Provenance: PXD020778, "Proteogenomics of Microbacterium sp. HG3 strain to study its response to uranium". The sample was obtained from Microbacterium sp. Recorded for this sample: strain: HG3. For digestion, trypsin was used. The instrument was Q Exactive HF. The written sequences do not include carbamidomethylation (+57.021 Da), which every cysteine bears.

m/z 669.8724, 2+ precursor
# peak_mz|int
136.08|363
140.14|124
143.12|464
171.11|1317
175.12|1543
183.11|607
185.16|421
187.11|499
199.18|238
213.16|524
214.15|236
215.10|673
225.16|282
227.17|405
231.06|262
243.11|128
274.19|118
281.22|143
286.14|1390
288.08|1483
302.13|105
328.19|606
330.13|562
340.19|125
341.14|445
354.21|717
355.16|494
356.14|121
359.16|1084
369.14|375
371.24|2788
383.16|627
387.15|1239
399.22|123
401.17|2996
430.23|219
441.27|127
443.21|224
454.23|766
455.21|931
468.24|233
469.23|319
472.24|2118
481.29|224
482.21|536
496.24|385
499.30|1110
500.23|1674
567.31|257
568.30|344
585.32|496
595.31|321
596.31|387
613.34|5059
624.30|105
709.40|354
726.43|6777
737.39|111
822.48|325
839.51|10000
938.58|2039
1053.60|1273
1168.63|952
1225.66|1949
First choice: LGDDVLLNQPVR
How sure: 99%
Other candidates: none in contention
Chemical formula: C58H99N17O19
Calculated mass: 1337.7303 Da
Explained intensity: 85%
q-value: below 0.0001
Order not shown by the fragments: none
Identified fragments: 839.51 is y7 | 726.43 is y6 | 613.34 is y5 | 401.17 is b4 | 371.24 is y3 | 472.24 is a5 | 938.58 is y8 | 1225.66 is y11 | 500.23 is b5 | 175.12 is y1 | 288.08 is int GDD | 286.14 is b3 | 171.11 is b2 | 1053.60 is y9 | 387.15 is int GDDV | 499.30 is y4 | 1168.63 is y10 | 354.21 is y3-NH3 | 215.10 is int DV | 383.16 is b4-H2O | 328.19 is int DVL | 330.13 is int DDV | 213.16 is int VL | 187.11 is int DV-CO | 143.12 is a2 | 185.16 is int VL-CO | 227.17 is int LL | 596.31 is y5-NH3 | 709.40 is y6-NH3 | 822.48 is y7-NH3 | 595.31 is b6-H2O | 231.06 is int DD | 199.18 is int LL-CO | 443.21 is int DDVL | 481.29 is y4-H2O | 243.11 is int NQ | 441.27 is int DVLL | 274.19 is y2